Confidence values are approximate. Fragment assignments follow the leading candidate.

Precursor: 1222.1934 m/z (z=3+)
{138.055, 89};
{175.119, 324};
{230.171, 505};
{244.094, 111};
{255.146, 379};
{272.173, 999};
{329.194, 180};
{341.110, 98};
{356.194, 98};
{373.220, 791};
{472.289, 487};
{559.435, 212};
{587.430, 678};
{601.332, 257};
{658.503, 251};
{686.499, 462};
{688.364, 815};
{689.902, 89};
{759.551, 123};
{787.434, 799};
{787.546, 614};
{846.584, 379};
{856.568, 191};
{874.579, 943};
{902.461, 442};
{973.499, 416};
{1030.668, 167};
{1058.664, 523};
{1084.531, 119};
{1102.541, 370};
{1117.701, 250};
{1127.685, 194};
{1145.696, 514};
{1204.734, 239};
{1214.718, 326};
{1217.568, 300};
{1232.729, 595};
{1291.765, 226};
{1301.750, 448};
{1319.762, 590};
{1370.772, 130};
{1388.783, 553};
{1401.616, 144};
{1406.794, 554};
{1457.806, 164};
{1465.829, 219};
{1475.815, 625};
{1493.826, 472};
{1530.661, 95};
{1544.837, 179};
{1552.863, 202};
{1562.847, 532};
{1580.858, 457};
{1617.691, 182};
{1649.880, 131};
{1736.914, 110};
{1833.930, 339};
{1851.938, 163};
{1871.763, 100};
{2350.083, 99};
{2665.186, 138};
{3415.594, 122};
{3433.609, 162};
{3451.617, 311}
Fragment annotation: 175.119 (y1), 272.173 (y2), 373.220 (y3), 472.289 (y4), 601.332 (y5), 688.364 (y6), 787.434 (y7), 902.461 (y8), 973.499 (y9), 1102.541 (y10), 1217.568 (y11), 587.430 (b1), 686.499 (b2), 787.546 (b3), 874.579 (b4), 1058.664 (b6), 1145.696 (b7), 1232.729 (b8), 1319.762 (b9), 1406.794 (b10), 1493.826 (b11), 1580.858 (b12), 255.146 (y2-NH3), 356.194 (y3-NH3), 1084.531 (y10-H2O), 1401.616 (y13-H3PO4), 1530.661 (y14-H3PO4), 1617.691 (y15-H3PO4), 856.568 (b4-H2O), 1127.685 (b7-H2O), 1214.718 (b8-H2O), 1301.750 (b9-H2O), 1388.783 (b10-H2O), 1475.815 (b11-H2O), 1562.847 (b12-H2O), 1649.880 (b13-H2O), 1736.914 (b14-H3PO4), 1851.938 (b15-H3PO4), 559.435 (a1), 658.503 (a2), 759.551 (a3), 846.584 (a4), 1030.668 (a6), 1117.701 (a7), 1204.734 (a8), 1291.765 (a9), 1465.829 (a11), 1552.863 (a12), 230.171 (intact tag)
Top hit: [+229.1629]-K[+229.1629]VTSPSSSSSSSSS[+79.9663]DSES[+79.9663]DDEADVSEVTPR 55%; or [+229.1629]-K[+229.1629]VTSPSSSSSSSS[+79.9663]SDSES[+79.9663]DDEADVSEVTPR 30%; or [+229.1629]-K[+229.1629]VTSPSSSSSSS[+79.9663]SSDSES[+79.9663]DDEADVSEVTPR 5%
Taxon: Homo sapiens

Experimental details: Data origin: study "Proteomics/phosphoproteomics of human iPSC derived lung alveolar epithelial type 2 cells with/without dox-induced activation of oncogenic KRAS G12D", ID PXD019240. The sample was sourced from Homo sapiens. Recorded for this sample: strain: iPSC line with NKX2-1 GFP and SFTPC tdTomato reporters; material: iPSC-derived alveolar epithelial type 2 cells; genotype: doxycycline-inducible KRAS G12D in AAVS1; extract: phosphopeptide enrichment; tmt mix: doxycycline vs vehicle. The peptides result from digestion with trypsin. The mass spectrometer used for acquisition was Q Exactive HF-X. Fragments with a clear isotope pattern were recalculated as singly charged ions.